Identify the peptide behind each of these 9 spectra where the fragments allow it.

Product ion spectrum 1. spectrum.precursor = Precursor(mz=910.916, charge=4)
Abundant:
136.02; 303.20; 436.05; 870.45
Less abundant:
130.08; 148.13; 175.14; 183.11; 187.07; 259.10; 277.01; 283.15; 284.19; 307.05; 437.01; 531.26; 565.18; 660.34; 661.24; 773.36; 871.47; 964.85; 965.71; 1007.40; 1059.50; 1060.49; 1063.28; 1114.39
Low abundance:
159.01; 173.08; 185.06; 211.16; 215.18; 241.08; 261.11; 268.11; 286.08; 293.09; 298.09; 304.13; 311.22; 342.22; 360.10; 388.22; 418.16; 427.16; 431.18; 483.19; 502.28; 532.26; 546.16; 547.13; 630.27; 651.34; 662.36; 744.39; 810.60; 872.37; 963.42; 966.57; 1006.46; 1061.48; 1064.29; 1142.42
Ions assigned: -
Putative peptide: unidentified
Precursor neutral mass: 3639.635 Da

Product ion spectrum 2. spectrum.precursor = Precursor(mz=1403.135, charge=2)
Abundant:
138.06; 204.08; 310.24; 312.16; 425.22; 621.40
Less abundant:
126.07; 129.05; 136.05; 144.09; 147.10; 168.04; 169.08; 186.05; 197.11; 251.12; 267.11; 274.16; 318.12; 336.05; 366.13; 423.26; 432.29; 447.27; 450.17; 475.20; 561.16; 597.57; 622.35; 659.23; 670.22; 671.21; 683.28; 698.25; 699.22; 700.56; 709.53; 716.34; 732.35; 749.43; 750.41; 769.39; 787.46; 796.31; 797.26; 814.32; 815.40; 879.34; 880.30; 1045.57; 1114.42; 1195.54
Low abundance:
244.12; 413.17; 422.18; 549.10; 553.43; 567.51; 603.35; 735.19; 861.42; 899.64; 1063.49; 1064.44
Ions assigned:
* 621.40 = y5
* 310.24 = y2
* 425.22 = y3
* 815.40 = b7-H3PO4
* 732.35 = y6-H2O
* 709.53 = b13-H3PO4++
* 622.35 = y5 isotope
* 716.34 = b6-H3PO4
* 797.26 = b6-NH3
* 750.41 = y6
* 796.31 = b6-H2O
* 879.34 = y7
* 147.10 = y1
* 1045.57 = y9-H2O or b9-H3PO4
* 267.11 = b2
* 136.05 = immonium Y
* 659.23 = b5-H2O
* 129.05 = y1-H2O
* 814.32 = b6
* 450.17 = b4-H3PO4
* 880.30 = y7 isotope
* 861.42 = y7-H2O
* 1063.49 = y9
* 603.35 = y5-H2O
Putative peptide: EHS[+79.9663]NEHVTESVADLLALEEPVDYK selected as M+1 - 98%
Modified residues: phosphorylation on S3; Calculated monoisotopic mass: 2803.2590 Da; Intensity explained: 43%; Precursor neutral mass: 2804.255 Da (M+1 peak)

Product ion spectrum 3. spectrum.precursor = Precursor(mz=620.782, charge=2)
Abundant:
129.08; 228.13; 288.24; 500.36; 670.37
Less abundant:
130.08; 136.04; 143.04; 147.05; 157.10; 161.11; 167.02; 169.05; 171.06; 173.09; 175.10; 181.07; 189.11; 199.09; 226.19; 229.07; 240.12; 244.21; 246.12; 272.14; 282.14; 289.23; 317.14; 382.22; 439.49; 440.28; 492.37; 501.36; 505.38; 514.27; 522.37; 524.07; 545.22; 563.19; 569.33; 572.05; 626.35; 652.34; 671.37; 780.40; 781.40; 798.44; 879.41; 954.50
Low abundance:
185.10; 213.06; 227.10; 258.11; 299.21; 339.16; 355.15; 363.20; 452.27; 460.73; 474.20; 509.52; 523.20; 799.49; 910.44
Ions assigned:
* 288.24 = y2
* 228.13 = b3-H2O
* 500.36 = y4
* 670.37 = y6-H3PO4
* 175.10 = y1
* 317.14 = a4
* 246.12 = b3
* 569.33 = y5-H3PO4
* 572.05 = prec-H3PO4++
* 171.06 = b2-H2O
* 157.10 = y1-H2O
* 954.50 = y9-H3PO4
* 501.36 = y4 isotope
* 189.11 = b2
* 879.41 = y7-NH3
* 161.11 = a2
* 798.44 = y7-H3PO4
* 671.37 = y6-H3PO4 isotope
Putative peptide: STGVQTS[+79.9663]PDLR - 95%
Modified residues: phosphorylation on S7; Calculated monoisotopic mass: 1239.5496 Da; Intensity explained: 42%; Precursor neutral mass: 1239.549 Da

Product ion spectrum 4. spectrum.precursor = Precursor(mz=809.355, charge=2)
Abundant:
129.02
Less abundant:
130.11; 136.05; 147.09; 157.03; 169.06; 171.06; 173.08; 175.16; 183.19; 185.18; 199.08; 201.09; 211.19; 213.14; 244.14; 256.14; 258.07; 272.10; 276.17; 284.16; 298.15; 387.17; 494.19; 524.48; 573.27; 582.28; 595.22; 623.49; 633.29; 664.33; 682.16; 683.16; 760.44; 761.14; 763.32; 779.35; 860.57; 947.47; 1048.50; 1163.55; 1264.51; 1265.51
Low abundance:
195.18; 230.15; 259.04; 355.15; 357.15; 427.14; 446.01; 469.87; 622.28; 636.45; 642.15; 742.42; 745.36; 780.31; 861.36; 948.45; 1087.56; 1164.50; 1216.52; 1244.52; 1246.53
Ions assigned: -
Putative peptide: no reliable match
Precursor neutral mass: 1616.695 Da

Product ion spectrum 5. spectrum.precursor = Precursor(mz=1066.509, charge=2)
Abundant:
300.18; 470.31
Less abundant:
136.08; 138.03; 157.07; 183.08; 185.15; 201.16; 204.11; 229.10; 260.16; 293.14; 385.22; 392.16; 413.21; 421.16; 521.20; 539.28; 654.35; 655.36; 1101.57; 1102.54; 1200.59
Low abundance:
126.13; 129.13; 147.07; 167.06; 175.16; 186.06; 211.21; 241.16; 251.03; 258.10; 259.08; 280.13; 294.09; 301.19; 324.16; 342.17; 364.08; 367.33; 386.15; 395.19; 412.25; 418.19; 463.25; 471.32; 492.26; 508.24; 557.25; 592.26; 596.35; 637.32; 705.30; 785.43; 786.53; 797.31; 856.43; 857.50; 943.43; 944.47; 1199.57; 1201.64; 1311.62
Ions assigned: -
Putative peptide: no reliable match
Precursor neutral mass: 2131.003 Da

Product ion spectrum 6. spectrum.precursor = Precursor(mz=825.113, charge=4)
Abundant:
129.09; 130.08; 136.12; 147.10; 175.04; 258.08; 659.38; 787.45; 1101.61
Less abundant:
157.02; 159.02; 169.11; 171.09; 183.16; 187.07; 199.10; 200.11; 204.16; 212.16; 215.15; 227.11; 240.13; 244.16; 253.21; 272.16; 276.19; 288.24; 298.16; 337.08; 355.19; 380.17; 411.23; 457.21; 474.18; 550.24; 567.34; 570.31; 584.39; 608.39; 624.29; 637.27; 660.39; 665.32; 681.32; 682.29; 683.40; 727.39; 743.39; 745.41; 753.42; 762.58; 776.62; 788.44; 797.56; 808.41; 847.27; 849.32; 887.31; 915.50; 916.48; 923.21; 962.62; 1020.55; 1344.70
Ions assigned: -
Putative peptide: unidentified
Precursor neutral mass: 3296.423 Da

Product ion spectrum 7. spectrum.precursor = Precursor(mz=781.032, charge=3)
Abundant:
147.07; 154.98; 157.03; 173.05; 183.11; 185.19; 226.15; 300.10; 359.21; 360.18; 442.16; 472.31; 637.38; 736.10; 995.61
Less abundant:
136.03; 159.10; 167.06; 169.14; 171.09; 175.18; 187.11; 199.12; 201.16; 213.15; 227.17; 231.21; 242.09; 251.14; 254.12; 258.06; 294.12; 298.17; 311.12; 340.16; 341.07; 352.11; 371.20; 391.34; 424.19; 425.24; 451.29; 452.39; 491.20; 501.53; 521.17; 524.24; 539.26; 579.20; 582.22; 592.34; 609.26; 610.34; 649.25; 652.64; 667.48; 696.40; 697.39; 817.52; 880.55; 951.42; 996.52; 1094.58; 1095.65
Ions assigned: -
Putative peptide: not identified
Precursor neutral mass: 2340.074 Da

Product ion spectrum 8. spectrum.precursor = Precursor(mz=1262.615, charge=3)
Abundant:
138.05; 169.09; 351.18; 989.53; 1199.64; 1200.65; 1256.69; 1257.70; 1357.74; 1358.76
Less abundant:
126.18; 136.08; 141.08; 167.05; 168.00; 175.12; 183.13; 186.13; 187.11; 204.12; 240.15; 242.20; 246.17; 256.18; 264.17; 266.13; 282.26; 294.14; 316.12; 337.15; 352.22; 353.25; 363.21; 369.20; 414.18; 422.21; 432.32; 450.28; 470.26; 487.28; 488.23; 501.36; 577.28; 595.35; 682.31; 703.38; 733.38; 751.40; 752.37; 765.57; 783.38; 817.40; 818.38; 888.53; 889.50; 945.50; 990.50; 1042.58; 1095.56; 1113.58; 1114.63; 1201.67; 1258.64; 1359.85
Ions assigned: -
Putative peptide: unassigned
Precursor neutral mass: 3784.823 Da

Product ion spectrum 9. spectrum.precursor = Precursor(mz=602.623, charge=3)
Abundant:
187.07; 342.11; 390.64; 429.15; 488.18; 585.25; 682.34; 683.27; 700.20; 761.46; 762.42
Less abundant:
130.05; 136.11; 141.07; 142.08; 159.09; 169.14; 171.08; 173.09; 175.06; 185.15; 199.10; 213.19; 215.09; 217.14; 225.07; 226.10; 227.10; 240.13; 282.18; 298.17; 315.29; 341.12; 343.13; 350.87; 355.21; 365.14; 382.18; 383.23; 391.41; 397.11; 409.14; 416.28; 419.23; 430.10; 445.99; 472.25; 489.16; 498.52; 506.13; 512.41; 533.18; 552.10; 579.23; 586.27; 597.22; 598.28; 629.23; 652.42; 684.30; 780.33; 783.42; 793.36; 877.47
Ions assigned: -
Putative peptide: unknown
Precursor neutral mass: 1804.847 Da

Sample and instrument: Species of origin: Mus musculus. The instrument used was Orbitrap Fusion Lumos. Fragments were measured at unit resolution, so match them within 0.5 m/z.